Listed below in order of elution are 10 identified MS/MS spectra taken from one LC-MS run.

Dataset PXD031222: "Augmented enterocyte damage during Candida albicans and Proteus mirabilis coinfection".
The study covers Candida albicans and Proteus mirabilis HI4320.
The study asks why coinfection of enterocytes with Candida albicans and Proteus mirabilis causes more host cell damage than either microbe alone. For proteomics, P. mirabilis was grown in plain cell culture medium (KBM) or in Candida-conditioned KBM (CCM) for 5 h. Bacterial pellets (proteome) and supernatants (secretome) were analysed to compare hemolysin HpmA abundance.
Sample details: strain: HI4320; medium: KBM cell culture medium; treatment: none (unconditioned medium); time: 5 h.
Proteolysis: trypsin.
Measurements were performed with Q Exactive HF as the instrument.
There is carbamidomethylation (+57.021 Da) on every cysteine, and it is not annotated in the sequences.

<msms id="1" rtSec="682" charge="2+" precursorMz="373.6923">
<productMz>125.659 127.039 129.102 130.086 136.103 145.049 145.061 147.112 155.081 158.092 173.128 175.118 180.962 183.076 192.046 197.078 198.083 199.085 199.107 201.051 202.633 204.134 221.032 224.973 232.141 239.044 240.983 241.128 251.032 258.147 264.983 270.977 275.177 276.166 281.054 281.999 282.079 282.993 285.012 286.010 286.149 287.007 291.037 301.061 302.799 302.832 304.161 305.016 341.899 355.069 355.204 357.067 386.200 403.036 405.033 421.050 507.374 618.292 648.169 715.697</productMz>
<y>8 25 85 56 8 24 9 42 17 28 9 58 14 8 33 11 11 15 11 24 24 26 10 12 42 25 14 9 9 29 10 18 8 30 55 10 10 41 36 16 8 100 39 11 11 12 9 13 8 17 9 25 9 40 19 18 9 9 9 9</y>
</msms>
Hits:
1) KEGEAGR [0.90]
PTMs: none
Assignments: 175.118 (y1), 232.141 (y2), 258.147 (b2), 158.092 (y1-NH3), 618.292 (y6), 286.149 (y3-NH3)

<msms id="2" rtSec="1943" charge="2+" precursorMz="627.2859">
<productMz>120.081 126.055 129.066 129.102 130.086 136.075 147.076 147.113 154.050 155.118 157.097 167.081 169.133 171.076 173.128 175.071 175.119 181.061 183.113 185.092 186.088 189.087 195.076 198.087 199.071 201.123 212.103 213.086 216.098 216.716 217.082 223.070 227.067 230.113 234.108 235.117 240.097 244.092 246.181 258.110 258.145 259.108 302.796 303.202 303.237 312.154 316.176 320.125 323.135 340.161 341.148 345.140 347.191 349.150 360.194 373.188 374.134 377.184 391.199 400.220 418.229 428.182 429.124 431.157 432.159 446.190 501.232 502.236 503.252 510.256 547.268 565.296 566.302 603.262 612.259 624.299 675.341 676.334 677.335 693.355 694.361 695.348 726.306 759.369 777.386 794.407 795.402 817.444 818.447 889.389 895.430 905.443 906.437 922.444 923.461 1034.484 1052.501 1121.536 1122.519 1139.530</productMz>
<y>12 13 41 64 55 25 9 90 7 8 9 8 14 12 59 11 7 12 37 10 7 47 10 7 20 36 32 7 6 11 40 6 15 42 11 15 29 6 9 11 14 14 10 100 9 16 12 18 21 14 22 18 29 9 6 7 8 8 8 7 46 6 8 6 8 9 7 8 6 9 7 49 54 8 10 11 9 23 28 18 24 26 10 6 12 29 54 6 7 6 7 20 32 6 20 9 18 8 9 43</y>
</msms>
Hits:
1) QDDSLANYAEK [0.99]
PTMs: none
Assignments: 147.113 (y1), 129.102 (y1-H2O), 130.086 (y1-NH3), 347.191 (y3), 677.335 (y6-H2O), 695.348 (y6), 136.075 (imm(Y)), 227.067 (b2-NH3), 258.145 (y2-H2O), 624.299 (y5), 726.306 (b7-H2O), 612.259 (b6-H2O), 510.256 (y4), 429.124 (b4-NH3), 244.092 (b2), 216.098 (a2)

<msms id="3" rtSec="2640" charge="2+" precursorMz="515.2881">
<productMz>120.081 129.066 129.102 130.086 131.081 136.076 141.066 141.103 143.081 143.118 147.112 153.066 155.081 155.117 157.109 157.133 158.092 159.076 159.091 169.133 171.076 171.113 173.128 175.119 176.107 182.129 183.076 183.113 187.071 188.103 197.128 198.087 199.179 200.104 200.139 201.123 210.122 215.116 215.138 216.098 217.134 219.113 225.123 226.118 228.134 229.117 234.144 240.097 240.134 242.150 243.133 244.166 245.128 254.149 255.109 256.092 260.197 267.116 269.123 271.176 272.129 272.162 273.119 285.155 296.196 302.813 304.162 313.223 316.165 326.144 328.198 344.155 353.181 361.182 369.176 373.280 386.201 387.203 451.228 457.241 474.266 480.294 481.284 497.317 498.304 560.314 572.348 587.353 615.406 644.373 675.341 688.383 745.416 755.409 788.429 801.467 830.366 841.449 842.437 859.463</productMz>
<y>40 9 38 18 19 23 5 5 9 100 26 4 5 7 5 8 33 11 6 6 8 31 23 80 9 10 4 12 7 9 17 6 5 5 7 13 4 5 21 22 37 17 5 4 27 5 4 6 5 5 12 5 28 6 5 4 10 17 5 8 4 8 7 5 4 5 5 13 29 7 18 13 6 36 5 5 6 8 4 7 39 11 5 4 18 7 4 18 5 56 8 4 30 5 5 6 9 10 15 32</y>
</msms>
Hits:
1) GLNTGLIGER [0.99]
PTMs: none
Assignments: 143.118 (a2), 175.119 (y1), 644.373 (y6), 474.266 (y4), 361.182 (y3), 158.092 (y1-NH3), 859.463 (y8), 171.113 (b2), 745.416 (y7), 587.353 (y5), 842.437 (y8-NH3), 344.155 (y3-NH3), 841.449 (y8-H2O), 272.162 (TGL internal), 273.119 (NTG internal), 457.241 (y4-NH3), 386.201 (b4), 254.149 (TGL-H2O internal), 369.176 (b4-NH3), 255.109 (NTG-H2O internal), 157.109 (y1-H2O), 304.162 (y2), 285.155 (b3)

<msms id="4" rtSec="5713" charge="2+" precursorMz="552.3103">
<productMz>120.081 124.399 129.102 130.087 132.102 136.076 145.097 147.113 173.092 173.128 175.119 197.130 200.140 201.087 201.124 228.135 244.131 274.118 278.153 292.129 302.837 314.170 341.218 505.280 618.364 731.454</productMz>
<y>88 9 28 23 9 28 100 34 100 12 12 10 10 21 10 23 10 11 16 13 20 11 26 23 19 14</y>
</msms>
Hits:
1) TAAEIINLMK [0.99]
PTMs: none
Assignments: 173.092 (b2), 145.097 (a2), 147.113 (y1), 129.102 (y1-H2O), 341.218 (IIN internal), 228.135 (IN internal), 130.087 (y1-NH3), 505.280 (y4), 201.087 (AE internal), 618.364 (y5), 278.153 (y2), 731.454 (y6), 314.170 (AEI internal), 244.131 (b3), 200.140 (IN-CO internal)

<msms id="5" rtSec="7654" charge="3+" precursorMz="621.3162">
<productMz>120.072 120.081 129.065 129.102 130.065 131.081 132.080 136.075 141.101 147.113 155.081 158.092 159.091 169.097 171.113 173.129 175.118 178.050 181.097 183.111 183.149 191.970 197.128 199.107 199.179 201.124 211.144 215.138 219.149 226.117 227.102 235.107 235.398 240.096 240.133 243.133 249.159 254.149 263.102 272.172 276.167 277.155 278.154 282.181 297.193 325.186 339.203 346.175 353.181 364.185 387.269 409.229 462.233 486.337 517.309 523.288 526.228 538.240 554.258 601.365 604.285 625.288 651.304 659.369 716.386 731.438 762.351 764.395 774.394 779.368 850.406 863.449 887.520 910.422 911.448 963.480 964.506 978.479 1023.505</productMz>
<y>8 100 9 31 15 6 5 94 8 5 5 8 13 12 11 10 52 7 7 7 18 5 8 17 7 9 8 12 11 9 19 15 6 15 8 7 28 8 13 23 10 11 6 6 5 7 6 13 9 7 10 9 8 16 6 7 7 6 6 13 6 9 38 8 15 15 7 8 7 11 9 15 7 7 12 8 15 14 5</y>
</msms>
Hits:
1) EKDGNINIDFDDVVIR [0.90]
PTMs: none
Assignments: 120.081 (imm(F)), 175.118 (y1), 486.337 (y4), 863.449 (y7), 716.386 (y6), 978.479 (y8), 601.365 (y5), 779.368 (b14-NH3²⁺), 387.269 (y3), 158.092 (y1-NH3), 240.133 (b2-H2O), 526.228 (b5-H2O)

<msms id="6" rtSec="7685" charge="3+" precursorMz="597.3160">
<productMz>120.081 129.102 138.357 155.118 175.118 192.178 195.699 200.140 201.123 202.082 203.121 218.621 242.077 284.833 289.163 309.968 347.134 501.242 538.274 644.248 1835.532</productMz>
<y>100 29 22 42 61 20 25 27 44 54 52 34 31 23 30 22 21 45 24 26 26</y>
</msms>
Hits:
1) SNLSLVAPLAWHPDNR [0.90]
PTMs: none
Assignments: 175.118 (y1), 202.082 (b2), 501.242 (y4), 289.163 (y2)

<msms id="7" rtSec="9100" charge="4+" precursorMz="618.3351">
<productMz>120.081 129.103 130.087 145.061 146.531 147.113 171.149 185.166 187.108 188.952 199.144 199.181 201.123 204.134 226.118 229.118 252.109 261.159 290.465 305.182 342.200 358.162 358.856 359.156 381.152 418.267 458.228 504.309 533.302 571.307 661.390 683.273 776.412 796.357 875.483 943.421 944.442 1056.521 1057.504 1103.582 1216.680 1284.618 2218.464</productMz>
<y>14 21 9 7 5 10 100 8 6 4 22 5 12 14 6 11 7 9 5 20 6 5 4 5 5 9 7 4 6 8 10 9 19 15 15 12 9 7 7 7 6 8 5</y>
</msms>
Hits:
1) VVSGGTENHLFLLDLVDKDITGK [0.99]
PTMs: none
Assignments: 171.149 (a2), 199.144 (b2), 129.103 (y1-H2O), 305.182 (y3), 776.412 (y7), 875.483 (y8), 204.134 (y2), 120.081 (imm(F)), 201.123 (y4-NH3²⁺), 229.118 (LD internal), 661.390 (y6), 147.113 (y1), 418.267 (y4), 261.159 (LF internal), 130.087 (y1-NH3), 458.228 (VDKD internal), 145.061 (SG internal), 252.109 (NH internal), 1216.680 (y11), 342.200 (LLD internal), 187.108 (y2-NH3), 359.156 (DKD internal), 381.152 (ENH internal)

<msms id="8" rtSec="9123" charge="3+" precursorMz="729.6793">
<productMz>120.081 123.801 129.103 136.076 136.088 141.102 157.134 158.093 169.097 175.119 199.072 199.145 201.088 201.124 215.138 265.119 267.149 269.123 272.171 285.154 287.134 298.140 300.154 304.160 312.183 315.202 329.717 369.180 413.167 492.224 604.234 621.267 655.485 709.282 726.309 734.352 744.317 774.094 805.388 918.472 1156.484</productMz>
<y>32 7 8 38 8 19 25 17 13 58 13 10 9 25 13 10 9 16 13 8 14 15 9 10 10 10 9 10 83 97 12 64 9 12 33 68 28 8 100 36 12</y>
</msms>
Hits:
1) ESLGDNQPAEDLLALEGMER [0.90]
PTMs: none
Assignments: 805.388 (y7), 492.224 (y4), 413.167 (PAED internal), 734.352 (y6), 621.267 (y5), 175.119 (y1), 918.472 (y8), 726.309 (b7-H2O), 744.317 (b7), 201.124 (SL internal), 141.102 (PA-CO internal), 158.093 (y1-NH3), 298.140 (PAE internal), 287.134 (y2-NH3), 199.072 (b2-H2O), 169.097 (PA internal), 1156.484 (b11), 369.180 (b4-H2O), 304.160 (y2), 300.154 (LEG internal), 201.088 (AE internal)

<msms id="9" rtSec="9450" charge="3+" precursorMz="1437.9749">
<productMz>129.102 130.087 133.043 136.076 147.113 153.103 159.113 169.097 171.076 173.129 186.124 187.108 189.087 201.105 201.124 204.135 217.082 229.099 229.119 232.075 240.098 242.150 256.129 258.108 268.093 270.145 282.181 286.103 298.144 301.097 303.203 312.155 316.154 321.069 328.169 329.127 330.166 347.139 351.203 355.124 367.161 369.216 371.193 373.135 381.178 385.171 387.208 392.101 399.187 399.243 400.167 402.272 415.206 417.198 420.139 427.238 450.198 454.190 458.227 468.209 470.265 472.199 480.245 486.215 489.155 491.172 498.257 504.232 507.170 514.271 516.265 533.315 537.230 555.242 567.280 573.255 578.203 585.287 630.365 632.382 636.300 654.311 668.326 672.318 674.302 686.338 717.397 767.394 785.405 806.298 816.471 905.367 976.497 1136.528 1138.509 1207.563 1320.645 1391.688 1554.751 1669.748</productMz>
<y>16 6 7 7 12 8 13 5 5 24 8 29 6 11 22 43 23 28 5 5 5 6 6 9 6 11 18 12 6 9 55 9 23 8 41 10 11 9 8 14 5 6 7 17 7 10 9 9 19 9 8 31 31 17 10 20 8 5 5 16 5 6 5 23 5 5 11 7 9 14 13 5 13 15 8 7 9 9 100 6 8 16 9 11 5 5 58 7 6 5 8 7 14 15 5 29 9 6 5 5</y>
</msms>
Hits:
1) VSIDTSSIQYENDDLMRPDFNSDDYAIACCVSPMVVGK [0.90]
PTMs: only the fixed ones
Assignments: 630.365 (y6), 717.397 (y7), 303.203 (y3), 204.135 (y2), 328.169 (PMV internal), 402.272 (y4), 187.108 (b2), 1207.563 (y11), 229.099 (PM internal), 173.129 (SI-CO internal), 217.082 (DT internal), 201.124 (SI internal), 427.238 (PMVV internal), 282.181 (b3-H2O), 417.198 (SIDT internal), 129.102 (y1-H2O), 1136.528 (y10), 976.497 (y9), 159.113 (a2), 516.265 (b5), 147.113 (y1), 672.318 (b7-H2O), 330.166 (IDT internal), 498.257 (b5-H2O), 201.105 (PM-CO internal), 329.127 (CVS-H2O internal), 420.139 (CCV internal), 507.170 (CCVS internal), 1320.645 (y12), 585.287 (b6-H2O), 387.208 (MVVG internal), 347.139 (CVS internal), 312.155 (IDT-H2O internal), 816.471 (y8), 186.124 (y2-H2O), 321.069 (CC internal), 136.076 (imm(Y)), 133.043 (imm(C(cam))), 130.087 (y1-NH3), 242.150 (IQ internal), 1391.688 (y13), 189.087 (TS internal), 785.405 (b8-H2O), 232.075 (AC internal), 171.076 (TS-H2O internal), 491.172 (ACCV internal), 169.097 (b2-H2O), 533.315 (y5), 1554.751 (y14), 229.119 (ID internal)

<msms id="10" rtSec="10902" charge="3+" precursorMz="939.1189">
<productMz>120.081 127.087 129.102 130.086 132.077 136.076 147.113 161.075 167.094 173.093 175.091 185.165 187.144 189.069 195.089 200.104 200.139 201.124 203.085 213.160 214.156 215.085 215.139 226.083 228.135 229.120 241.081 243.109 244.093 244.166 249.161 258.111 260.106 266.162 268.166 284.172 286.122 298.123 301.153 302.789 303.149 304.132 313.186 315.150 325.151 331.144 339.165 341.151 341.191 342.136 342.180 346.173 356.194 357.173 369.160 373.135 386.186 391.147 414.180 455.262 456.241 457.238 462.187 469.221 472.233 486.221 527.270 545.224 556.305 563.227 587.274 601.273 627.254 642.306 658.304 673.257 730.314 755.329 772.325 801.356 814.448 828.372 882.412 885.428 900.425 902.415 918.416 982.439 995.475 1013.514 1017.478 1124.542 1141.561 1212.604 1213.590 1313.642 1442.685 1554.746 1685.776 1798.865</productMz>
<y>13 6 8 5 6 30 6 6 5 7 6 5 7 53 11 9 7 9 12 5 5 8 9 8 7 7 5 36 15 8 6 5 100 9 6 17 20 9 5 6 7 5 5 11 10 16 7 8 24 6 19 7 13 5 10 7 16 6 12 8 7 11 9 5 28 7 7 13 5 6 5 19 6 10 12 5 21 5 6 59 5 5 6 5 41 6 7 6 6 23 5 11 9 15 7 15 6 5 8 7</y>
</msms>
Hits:
1) MGAMATINQVLDQETAQLVAEEMGHK [0.99]
PTMs: none
Assignments: 260.106 (b3), 801.356 (y7), 189.069 (b2), 900.425 (y8), 243.109 (NQ internal), 472.233 (y4), 341.191 (y3), 1013.514 (y9), 730.314 (y6), 286.122 (MAT-H2O internal), 601.273 (y5), 284.172 (y2), 331.144 (GAMA internal), 244.093 (DQ internal), 1313.642 (y12), 1212.604 (y11), 356.194 (INQ internal), 545.224 (b6-H2O), 203.085 (AM internal), 658.304 (b7-H2O), 457.238 (TINQ internal), 1124.542 (y10-NH3), 195.089 (GH internal), 215.139 (TI internal), 201.124 (LD-CO internal), 266.162 (y2-H2O), 200.104 (AQ internal), 462.187 (b5), 1141.561 (y10), 1685.776 (y15), 129.102 (y1-H2O), 455.262 (INQV internal), 229.120 (LD internal), 228.135 (IN internal), 1798.865 (y16), 200.139 (IN-CO internal), 187.144 (TI-CO internal), 486.221 (LDQE internal), 173.093 (AT internal), 373.135 (b4-H2O), 918.416 (b9), 1442.685 (y13), 147.113 (y1), 391.147 (b4), 882.412 (y8-H2O), 563.227 (b6), 161.075 (a2), 175.091 (AM-CO internal), 167.094 (GH-CO internal), 1017.478 (b10), 130.086 (y1-NH3), 185.165 (VL-CO internal), 304.132 (MAT internal), 301.153 (TAQ internal), 313.186 (AQL internal), 213.160 (VL internal)